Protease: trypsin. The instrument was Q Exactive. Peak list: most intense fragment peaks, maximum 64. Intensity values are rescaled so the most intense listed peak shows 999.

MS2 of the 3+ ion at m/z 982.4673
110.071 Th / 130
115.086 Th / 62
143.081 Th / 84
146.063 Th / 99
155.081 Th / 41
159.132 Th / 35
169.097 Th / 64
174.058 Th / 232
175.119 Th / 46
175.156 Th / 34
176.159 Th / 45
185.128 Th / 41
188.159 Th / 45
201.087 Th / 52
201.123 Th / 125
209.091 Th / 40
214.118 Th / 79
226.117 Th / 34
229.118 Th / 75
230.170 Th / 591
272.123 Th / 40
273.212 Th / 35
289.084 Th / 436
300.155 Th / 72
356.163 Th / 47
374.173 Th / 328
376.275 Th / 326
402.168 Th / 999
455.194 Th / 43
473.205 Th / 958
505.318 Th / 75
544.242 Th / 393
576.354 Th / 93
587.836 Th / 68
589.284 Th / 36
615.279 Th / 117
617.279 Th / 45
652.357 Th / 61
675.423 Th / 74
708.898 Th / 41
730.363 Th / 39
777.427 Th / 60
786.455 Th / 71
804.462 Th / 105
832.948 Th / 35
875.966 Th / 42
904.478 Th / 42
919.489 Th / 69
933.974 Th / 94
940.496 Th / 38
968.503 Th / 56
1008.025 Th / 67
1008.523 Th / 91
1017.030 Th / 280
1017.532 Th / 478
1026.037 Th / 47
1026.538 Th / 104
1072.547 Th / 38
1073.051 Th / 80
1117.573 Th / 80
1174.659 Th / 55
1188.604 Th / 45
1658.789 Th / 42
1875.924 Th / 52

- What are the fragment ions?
  376.275 is y1+, 505.318 is y2+, 576.354 is y3+, 675.423 is y4+, 804.462 is y5+, 919.489 is y6+, 1174.659 is y8+, 587.836 is y8++, 652.357 is y9++, 708.898 is y10++, 777.427 is y11++, 174.058 is b1+, 289.084 is b2+, 402.168 is b3+, 473.205 is b4+, 544.242 is b5+, 615.279 is b6+, 786.455 is y5-H2O+, 832.948 is y12-NH3++, 875.966 is y13-H3PO4++, 904.478 is y14-H3PO4++, 968.503 is y16-H3PO4++, 1017.030 is y17-H3PO4++, 455.194 is b4-H2O+, 146.063 is a1+, 374.173 is a3+, 115.086 is int. AA-CO, 143.081 is int. AA, 155.081 is int. PG, 185.128 is int. LA, 201.087 is int. AE, 201.123 is int. DL-CO, 214.118 is int. AAA, 226.117 is int. PGA, 229.118 is int. DL, 272.123 is int. AAE, 300.155 is int. DLA, 110.071 is imm. H, 230.170 is tag ion, 1017.532 is y17-H3PO4++ M+1

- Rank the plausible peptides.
  [Acetyl]-MDLAAAAEPGAGS[Phospho]QHLEVRDEVAEK[TMT6plex] (high, 99%)